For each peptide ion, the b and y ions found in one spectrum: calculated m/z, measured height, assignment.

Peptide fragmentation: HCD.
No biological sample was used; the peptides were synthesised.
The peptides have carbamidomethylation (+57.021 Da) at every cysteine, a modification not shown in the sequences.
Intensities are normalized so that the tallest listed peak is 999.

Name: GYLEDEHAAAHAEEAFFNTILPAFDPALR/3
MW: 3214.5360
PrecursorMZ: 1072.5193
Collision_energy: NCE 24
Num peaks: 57
175.1190 24 y1+
221.0921 10 b2+
288.2030 5 y2+
334.1761 11 b3+
359.2401 3 y3+
443.7427 65 y8++
456.2929 276 y4+
463.2187 4 b4+
500.2847 44 y9++
571.3198 38 y5+
578.2457 7 b5+
597.7623 15 b11++
607.3506 1 y11++
633.2809 14 b12++
697.8022 38 b13++
707.2883 6 b6+
718.3882 32 y6+
762.3235 92 b14++
789.4254 29 y7+
797.8420 241 b15++
844.3472 16 b7+
871.3763 233 b16++
886.4781 999 y8+
915.3843 18 b8+
944.9105 185 b17++
986.4214 22 b9+
999.5622 427 y9+
1001.9319 163 b18++
1052.4558 289 b19++
1057.4585 23 b10+
1080.0497 6 y19++
1108.9978 273 b20++
1112.6462 133 y10+
1115.5682 3 y20++
1151.0868 3 y21++
1165.5398 453 b21++
1186.6053 5 y22++
1194.5175 20 b11+
1213.6940 70 y11+
1214.0662 4 b22++
1249.5848 8 b23++
1255.1348 5 y23++
1265.5546 15 b12+
1319.6561 7 y24++
1323.1190 6 b24++
1327.7368 85 y12+
1377.1696 4 y25++
1380.6324 22 b25++
1394.5972 12 b13+
1474.8053 54 y13+
1523.6398 14 b14+
1594.6769 18 b15+
1621.8737 15 y14+
1692.9108 7 y15+
1741.7452 18 b16+
1821.9534 2 y16+
1888.8137 9 b17+

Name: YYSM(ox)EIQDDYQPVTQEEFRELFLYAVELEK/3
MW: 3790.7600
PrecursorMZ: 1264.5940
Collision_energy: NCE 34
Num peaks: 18
147.1128 136 y1+
276.1554 190 y2+
327.1339 177 b2+
389.2395 335 y3+
414.1660 125 b3+
518.2820 384 y4+
561.2014 130 b4+
617.3505 318 y5+
688.3876 329 y6+
690.2440 225 b5+
803.3280 117 b6+
851.4509 204 y7+
1072.5492 163 y17++
1170.6097 999 y19++
1316.1707 262 y21++
1373.6842 166 y22++
1431.1976 314 y23++
1495.2269 163 y24++

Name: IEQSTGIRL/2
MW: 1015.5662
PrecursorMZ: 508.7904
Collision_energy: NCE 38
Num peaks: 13
132.1019 32 y1+
243.1339 310 b2+
280.1818 22 y5++
288.2030 175 y2+
371.1925 35 b3+
401.2871 81 y3+
443.2431 6 b8++
458.3085 427 y4+
559.3562 349 y5+
646.3882 839 y6+
774.4468 999 y7+
885.4789 105 b8+
903.4894 457 y8+

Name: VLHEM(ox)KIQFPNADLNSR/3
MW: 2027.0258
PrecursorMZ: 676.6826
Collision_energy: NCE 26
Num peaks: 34
175.1190 52 y1+
213.1598 55 b2+
350.2187 157 b3+
376.1939 34 y3+
377.6995 29 b6++
434.2415 16 b7++
443.7225 612 y8++
479.2613 70 b4+
489.2780 147 y4+
498.2708 78 b8++
517.2567 207 y9++
571.8050 309 b9++
581.2860 19 y10++
604.3049 139 y5+
620.3314 54 b10++
626.2966 52 b5+
675.3420 151 y6+
677.3528 52 b11++
701.8755 49 y12++
712.8714 26 b12++
754.3916 48 b6+
770.3848 35 b13++
775.3932 102 y13++
789.3849 191 y7+
839.9145 240 y14++
867.4757 35 b7+
886.4377 999 y8+
908.4440 290 y15++
964.9860 29 y16++
995.5342 82 b8+
1033.5061 211 y9+
1142.6027 157 b9+
1161.5647 64 y10+
1274.6488 18 y11+

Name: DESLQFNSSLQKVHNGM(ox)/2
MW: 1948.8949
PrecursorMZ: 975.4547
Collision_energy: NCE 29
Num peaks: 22
166.0532 171 y1+
245.0768 448 b2+
332.1089 588 b3+
445.1929 267 b4+
474.1765 972 y4+
573.2449 999 y5+
573.2515 999 b5+
689.3326 477 y12++
689.3359 477 b12++
701.3399 252 y6+
753.3619 442 y13++
809.9039 448 y14++
829.3985 292 y7+
853.4200 341 y15++
864.4210 485 b15++
892.9318 304 b16++
917.9412 661 y16++
1029.5146 437 y9+
1116.5466 497 y10+
1230.5896 416 y11+
1377.6580 444 y12+
1377.6644 444 b12+

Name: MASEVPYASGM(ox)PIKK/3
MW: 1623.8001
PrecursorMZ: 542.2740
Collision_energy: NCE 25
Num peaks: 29
147.1128 29 y1+
203.0849 377 b2+
243.1759 4 y4++
275.2078 26 y2+
290.1169 41 b3+
316.6936 2 y5++
345.2044 9 y6++
388.7204 41 y7++
419.1595 34 b4+
424.2390 33 y8++
485.3446 51 y4+
505.7706 15 y9++
518.2279 59 b5+
554.2970 999 y10++
603.8312 226 y11++
615.2807 51 b6+
632.3800 9 y5+
668.3525 63 y12++
689.4014 58 y6+
711.8685 852 y13++
747.3871 535 y14++
776.4335 125 y7+
778.3440 23 b7+
847.4706 107 y8+
849.3811 8 b8+
1010.5339 35 y9+
1107.5867 236 y10+
1140.4700 2 b11+
1206.6552 7 y11+

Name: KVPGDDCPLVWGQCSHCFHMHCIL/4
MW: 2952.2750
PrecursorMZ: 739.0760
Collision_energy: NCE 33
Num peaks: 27
132.1019 190 y1+
228.1707 385 b2+
245.1860 76 y2+
373.1628 49 y8+++
386.6683 195 b7++
405.2166 113 y3+
435.1947 251 b8++
491.7368 127 b9++
497.2718 56 b5+
541.2710 92 b10++
542.2755 280 y4+
612.2988 168 b6+
624.9232 60 y14+++
634.3106 46 b11++
751.3015 43 y11++
772.3294 999 b7+
810.3749 107 y6+
843.8414 459 y13++
909.3778 52 y22+++
936.8811 536 y14++
957.4434 55 y7+
982.4662 357 b9+
986.4153 254 y15++
1042.9574 60 y16++
1081.5347 138 b10+
1091.4838 67 y17++
1117.4740 93 y8+

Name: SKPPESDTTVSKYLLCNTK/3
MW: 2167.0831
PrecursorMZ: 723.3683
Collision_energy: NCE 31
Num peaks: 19
147.1128 111 y1+
216.1343 244 b2+
248.1605 23 y2+
362.2034 52 y3+
520.2839 29 y8++
522.2341 101 y4+
563.7999 42 y9++
635.3181 112 y5+
714.3818 172 y12++
748.4022 127 y6+
815.4113 31 y14++
879.9326 57 y15++
911.4655 219 y7+
928.4589 426 y16++
976.9854 999 y17++
1039.5604 40 y8+
1042.5051 50 b10+
1126.5925 89 y9+
1427.7562 25 y12+

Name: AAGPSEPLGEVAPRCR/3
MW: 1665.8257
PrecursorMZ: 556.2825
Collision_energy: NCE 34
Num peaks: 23
143.0815 61 b2+
175.1190 25 y1+
200.1030 23 b3+
294.6554 3 y4++
297.1557 2 b4+
330.1739 7 y5++
379.7081 39 y6++
384.1878 5 b5+
444.2294 6 y7++
472.7402 62 y8++
513.2303 3 b6+
529.2822 55 y9++
577.8086 999 y10++
588.3035 16 y4+
642.3299 154 y11++
659.3406 14 y5+
685.8459 339 y12++
734.3723 106 y13++
758.4090 10 y6+
762.8830 184 y14++
798.4016 16 y15++
944.4731 12 y8+
1154.6099 6 y10+

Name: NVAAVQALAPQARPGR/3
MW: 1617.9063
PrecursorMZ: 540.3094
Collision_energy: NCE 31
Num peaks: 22
165.1002 2 y3++
175.1190 44 y1+
214.1186 242 b2+
285.1557 157 b3+
329.1932 43 y3+
356.1928 95 b4+
391.2250 81 y7++
426.7436 86 y8++
455.2613 22 b5+
483.2856 124 y9++
518.8041 219 y10++
556.3314 7 y5+
582.8334 378 y11++
632.3677 334 y12++
654.3569 5 b7+
667.8862 401 y13++
694.3939 14 b14++
703.4048 999 y14++
781.4427 55 y7+
852.4799 24 y8+
965.5639 7 y9+
1036.6011 7 y10+

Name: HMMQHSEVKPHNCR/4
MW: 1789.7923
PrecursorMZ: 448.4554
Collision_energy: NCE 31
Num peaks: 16
175.1190 165 y1+
269.1067 327 b2+
333.1360 173 b5++
335.1496 153 y2+
342.1557 385 y5++
400.1472 178 b3+
406.2032 177 y6++
421.8719 149 y10+++
448.2096 837 b11+++
449.1925 808 y3+
528.2057 347 b4+
551.9184 273 y13+++
563.7747 686 y9++
586.2515 212 y4+
632.3042 282 y10++
683.3042 999 y5+

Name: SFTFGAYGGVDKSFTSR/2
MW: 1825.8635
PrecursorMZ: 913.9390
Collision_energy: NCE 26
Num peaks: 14
235.1077 134 b2+
336.1554 359 b3+
597.2991 117 y5+
608.8015 128 y11++
611.2824 127 b6+
672.8307 161 y13++
725.3940 163 y6+
746.3650 485 y14++
796.8888 687 y15++
870.4230 138 y16++
996.5109 109 y9+
1053.5323 999 y10+
1216.5957 520 y11+
1344.6543 405 y13+

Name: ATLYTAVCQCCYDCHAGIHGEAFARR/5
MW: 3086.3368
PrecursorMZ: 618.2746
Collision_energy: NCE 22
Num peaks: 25
173.0921 425 b2+
175.1190 37 y1+
286.1761 96 b3+
310.6850 28 y5++
403.7170 32 y7++
449.2395 163 b4+
472.2465 38 y8++
494.5775 159 y13+++
532.9198 157 y14+++
550.2871 109 b5+
557.2993 85 y10++
587.2742 353 y15+++
621.3243 316 b6+
640.6178 786 y16+++
693.9613 999 y17+++
720.3926 158 b7+
736.6475 590 y18+++
741.3625 73 y13++
789.9911 893 y19+++
798.8760 67 y14++
823.0139 233 y20+++
823.3344 272 b21+++
846.6929 174 y21+++
847.0134 154 b22+++
880.4077 204 y15++